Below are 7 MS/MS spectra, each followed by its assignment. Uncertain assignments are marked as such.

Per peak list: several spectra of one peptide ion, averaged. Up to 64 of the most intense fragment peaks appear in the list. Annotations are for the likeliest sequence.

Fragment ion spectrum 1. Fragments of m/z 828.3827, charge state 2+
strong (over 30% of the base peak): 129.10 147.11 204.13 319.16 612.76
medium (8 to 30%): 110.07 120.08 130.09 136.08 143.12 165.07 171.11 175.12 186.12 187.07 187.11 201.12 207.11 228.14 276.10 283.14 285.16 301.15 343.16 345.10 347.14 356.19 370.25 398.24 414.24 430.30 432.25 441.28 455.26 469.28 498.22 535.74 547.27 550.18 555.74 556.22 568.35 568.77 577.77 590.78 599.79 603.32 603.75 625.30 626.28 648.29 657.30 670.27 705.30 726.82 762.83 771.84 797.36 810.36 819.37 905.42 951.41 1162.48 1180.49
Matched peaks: 120.08 (Imm-F); 129.10 (y1-H2O); 130.09 (y1-NH3); 147.11 (y1); 186.12 (y2-H2O); 187.11 (y2-NH3); 201.12 (b2); 204.13 (y2); 301.15 (y3-H2O); 319.16 (y3); 414.24 (y4-H2O); 432.25 (y4); 547.27 (y5); 819.37 (prec-H2O^2)
Proposed sequence: TVAAM[Oxidation]SDFAAGAN[Deamidated]IDGK
Conf.: 90%
Lower-ranked matches: -
Explained intensity: 40%
Source protein: Proline--tRNA ligase (proS, P16659)
Organism: Escherichia coli

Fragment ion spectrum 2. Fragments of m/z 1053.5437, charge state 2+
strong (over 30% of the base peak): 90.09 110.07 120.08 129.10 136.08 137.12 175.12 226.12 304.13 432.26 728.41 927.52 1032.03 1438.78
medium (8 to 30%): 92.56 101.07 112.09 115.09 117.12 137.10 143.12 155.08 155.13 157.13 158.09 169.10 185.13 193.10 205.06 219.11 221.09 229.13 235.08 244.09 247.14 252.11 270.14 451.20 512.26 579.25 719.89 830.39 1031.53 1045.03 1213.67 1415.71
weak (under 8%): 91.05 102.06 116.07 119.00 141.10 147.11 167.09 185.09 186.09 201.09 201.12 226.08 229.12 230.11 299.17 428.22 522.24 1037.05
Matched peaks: 101.07 (Imm-Q); 102.06 (Imm-E); 112.09 (Imm-R-NH3); 120.08 (Imm-F); 141.10 (int. PA-CO); 158.09 (y1-NH3); 169.10 (int. PA); 175.12 (y1); 201.09 (int. AE); 201.12 (int. VE-CO); 205.06 (b2); 219.11 (int. FA); 226.12 (int. PQ); 229.12 (int. VE); 229.13 (y2-NH3); 247.14 (int. VF); 304.13 (b3); 432.26 (y4); 451.20 (b4); 522.24 (b5); 719.89 (y13-NH3^2); 728.41 (y13^2); 927.52 (y9); 1045.03 (prec-NH3^2); 1213.67 (y11-NH3); 1438.78 (y13-NH3)
Proposed sequence: TCVFAEPQFRPAVVESVAR
Conf.: 90%
Lower-ranked matches: -
Explained intensity: 51%
Source protein: High-affinity zinc uptake system protein ZnuA (znuA, P39172)
Organism: Escherichia coli

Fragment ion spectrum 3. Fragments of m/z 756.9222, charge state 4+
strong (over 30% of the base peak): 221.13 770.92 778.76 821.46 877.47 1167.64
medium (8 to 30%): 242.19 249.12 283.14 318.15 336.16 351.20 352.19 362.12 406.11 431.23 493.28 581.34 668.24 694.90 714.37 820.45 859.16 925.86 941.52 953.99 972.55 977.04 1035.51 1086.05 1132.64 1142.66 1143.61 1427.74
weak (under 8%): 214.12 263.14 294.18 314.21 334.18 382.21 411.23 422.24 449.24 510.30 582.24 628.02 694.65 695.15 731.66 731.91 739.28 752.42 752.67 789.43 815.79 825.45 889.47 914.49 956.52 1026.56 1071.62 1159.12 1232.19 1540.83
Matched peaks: 214.12 (int. NV); 221.13 (a2); 242.19 (int. IK); 249.12 (b2); 294.18 (y2); 314.21 (int. SII); 318.15 (b3-H2O); 334.18 (y3-NH3); 336.16 (b3); 351.20 (y3); 422.24 (y4); 431.23 (b4-H2O); 449.24 (b4); 493.28 (y5); 694.90 (y26^4); 695.15 (y26^4 M+1); 714.37 (y13^2); 731.66 (y27^4); 731.91 (y27^4 M+1); 752.42 (prec-H2O^4); 752.67 (prec-NH3^4); 770.92 (y14^2); 820.45 (y15^2); 877.47 (y16^2); 977.04 (y18^2); 1026.56 (y19^2); 1159.12 (y22-H2O^2); 1232.19 (y23^2); 1427.74 (y13); 1540.83 (y14)
Proposed sequence: TFSIIKPN[Deamidated]AVAKNVIGNIFARFEAAGFK
Conf.: 65%
Lower-ranked matches: TFSIIKPNAVAKN[Deamidated]VIGNIFARFEAAGFK (confidence 35%)
Source protein: Nucleoside diphosphate kinase (ndk, P0A763)
Organism: Escherichia coli

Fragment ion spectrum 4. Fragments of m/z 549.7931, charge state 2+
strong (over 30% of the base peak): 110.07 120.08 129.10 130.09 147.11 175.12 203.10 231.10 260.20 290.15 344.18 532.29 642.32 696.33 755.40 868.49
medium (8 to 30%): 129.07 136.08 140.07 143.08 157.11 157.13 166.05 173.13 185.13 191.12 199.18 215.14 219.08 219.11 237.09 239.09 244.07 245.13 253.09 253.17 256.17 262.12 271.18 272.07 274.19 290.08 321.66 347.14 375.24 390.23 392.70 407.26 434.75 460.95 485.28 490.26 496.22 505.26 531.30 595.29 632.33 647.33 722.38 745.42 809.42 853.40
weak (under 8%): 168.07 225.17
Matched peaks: 110.07 (Imm-H); 129.10 (y1-H2O); 130.09 (y1-NH3); 147.11 (y1); 203.10 (a2); 231.10 (b2); 321.66 (y6^2); 344.18 (b3); 390.23 (y4); 434.75 (y8^2); 490.26 (y9-H2O^2); 505.26 (y5); 642.32 (y6); 755.40 (y7); 853.40 (b8); 868.49 (y8)
Proposed sequence: TELLHDSGVK
Conf.: 99%
Lower-ranked matches: -
Explained intensity: 40%
Source protein: PEP-dependent dihydroxyacetone kinase, dihydroxyacetone-binding subunit DhaK (dhaK, P76015)
Organism: Escherichia coli

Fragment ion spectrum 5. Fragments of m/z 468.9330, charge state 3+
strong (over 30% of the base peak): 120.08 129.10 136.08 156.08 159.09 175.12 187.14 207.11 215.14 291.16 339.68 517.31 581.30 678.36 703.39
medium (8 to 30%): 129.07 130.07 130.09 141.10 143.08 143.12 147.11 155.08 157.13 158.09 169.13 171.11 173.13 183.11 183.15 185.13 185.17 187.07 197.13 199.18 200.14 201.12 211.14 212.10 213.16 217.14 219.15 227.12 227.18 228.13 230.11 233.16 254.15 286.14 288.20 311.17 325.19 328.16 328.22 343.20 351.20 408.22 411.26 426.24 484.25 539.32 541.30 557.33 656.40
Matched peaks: 156.08 (y1); 187.14 (a2); 197.13 (b2-H2O); 215.14 (b2); 227.12 (y2); 254.15 (int. PGV); 291.16 (y6^2); 325.19 (int. LTQ-H2O); 328.16 (y3); 328.22 (b3); 339.68 (y7^2); 343.20 (int. LTQ); 351.20 (int. PPGV); 411.26 (b4-H2O); 426.24 (int. PGVTA); 484.25 (y5); 539.32 (b5-H2O); 557.33 (b5); 581.30 (y6); 656.40 (b6); 678.36 (y7)
Proposed sequence: TLLTQVAPPGVTAH
Conf.: 99%
Lower-ranked matches: -
Explained intensity: 40%
Source protein: PTS system mannose-specific EIIAB component (manX, P69797)
Organism: Escherichia coli

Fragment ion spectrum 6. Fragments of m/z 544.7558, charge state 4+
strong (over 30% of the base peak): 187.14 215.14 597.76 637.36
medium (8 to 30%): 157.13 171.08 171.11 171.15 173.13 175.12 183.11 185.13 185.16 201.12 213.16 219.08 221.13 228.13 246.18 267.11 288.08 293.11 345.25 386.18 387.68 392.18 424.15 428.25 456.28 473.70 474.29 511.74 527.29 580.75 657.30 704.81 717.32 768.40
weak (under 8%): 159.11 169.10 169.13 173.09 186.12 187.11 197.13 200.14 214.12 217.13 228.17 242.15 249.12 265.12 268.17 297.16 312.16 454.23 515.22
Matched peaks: 173.13 (y3^2); 221.13 (a2); 228.17 (y2-H2O); 246.18 (y2); 249.12 (b2); 288.08 (int. N[Deamidated]GD); 345.25 (y3); 386.18 (b3); 392.18 (int. YEV); 424.15 (int. MYE); 454.23 (b8^2); 456.28 (y4-H2O); 474.29 (y4); 511.74 (b9^2); 515.22 (b4); 597.76 (b11^2); 637.36 (y5); 657.30 (b6); 704.81 (b13^2); 768.40 (y6)
Proposed sequence: TFHEAAHLN[Deamidated]GDVDMYEVVK
Conf.: 99%
Lower-ranked matches: -
Explained intensity: 39%
Source protein: Mannonate dehydratase (uxuA, P24215)
Organism: Escherichia coli

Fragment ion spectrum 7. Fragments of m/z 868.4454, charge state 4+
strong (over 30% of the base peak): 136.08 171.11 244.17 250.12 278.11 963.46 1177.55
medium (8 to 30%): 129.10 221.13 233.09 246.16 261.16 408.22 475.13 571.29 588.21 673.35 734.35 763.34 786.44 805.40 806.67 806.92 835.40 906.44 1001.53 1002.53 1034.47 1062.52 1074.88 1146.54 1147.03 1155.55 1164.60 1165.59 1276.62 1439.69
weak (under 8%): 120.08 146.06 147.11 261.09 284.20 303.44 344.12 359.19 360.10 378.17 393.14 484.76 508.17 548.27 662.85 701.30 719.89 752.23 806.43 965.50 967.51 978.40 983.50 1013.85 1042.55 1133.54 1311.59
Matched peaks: 120.08 (Imm-F); 221.13 (a2); 246.16 (y2); 806.43 (y29^4); 806.67 (y29^4 M+1); 806.92 (y29^4 M+2); 906.44 (b16-NH3^2); 963.46 (y17-NH3^2); 965.50 (y25^3); 1042.55 (y28^3); 1074.88 (y29^3); 1276.62 (y22-NH3^2)
Proposed sequence: TFPSGSLIVNMPQRWNQDVQELRAATLGDAR
Conf.: 60%
Lower-ranked matches: -

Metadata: The analysed material came from Escherichia coli. Fragmentation by HCD.